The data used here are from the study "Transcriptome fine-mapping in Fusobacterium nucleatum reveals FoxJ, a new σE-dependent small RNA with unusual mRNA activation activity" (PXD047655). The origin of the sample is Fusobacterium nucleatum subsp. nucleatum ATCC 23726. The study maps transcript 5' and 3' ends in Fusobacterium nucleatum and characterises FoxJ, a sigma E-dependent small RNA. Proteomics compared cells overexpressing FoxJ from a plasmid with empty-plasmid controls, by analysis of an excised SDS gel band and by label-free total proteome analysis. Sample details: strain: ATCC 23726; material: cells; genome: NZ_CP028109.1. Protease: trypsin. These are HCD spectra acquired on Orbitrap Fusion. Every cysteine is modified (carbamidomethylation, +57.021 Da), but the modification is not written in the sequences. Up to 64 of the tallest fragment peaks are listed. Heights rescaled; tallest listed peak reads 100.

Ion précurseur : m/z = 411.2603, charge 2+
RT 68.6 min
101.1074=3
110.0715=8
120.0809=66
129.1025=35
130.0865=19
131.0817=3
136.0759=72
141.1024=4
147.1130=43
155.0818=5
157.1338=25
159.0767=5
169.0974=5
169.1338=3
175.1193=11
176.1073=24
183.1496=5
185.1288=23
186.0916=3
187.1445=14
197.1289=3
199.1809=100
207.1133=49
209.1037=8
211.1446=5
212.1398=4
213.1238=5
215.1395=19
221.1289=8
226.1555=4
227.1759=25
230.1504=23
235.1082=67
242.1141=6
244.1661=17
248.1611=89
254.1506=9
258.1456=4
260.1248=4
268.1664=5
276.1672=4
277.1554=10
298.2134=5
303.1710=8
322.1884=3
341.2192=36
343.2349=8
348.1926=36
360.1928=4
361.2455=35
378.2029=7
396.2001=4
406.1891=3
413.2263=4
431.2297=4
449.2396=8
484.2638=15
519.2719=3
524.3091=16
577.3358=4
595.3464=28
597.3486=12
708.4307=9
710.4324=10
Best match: LLAYLTK
Confidence in the match: 70%
Could also be: IIAYLTK (30%)
Fragment assignments for the leading candidate: 101.1074 imm(K), 129.1025 y1-H2O, 130.0865 y1-NH3, 136.0759 imm(Y), 147.1130 y1, 157.1338 int. LA-CO, 185.1288 int. LA, 187.1445 int. LT-CO, 197.1289 int. LT-H2O, 199.1809 a2, 207.1133 int. AY-CO, 215.1395 int. LT, 227.1759 b2, 230.1504 y2-H2O, 235.1082 int. AY, 248.1611 y2, 277.1554 int. YL, 298.2134 b3, 343.2349 y3-H2O, 348.1926 int. LAY, 360.1928 int. YLT-H2O, 361.2455 y3, 378.2029 int. YLT, 449.2396 int. AYLT, 524.3091 y4, 577.3358 y5-H2O, 595.3464 y5, 708.4307 y6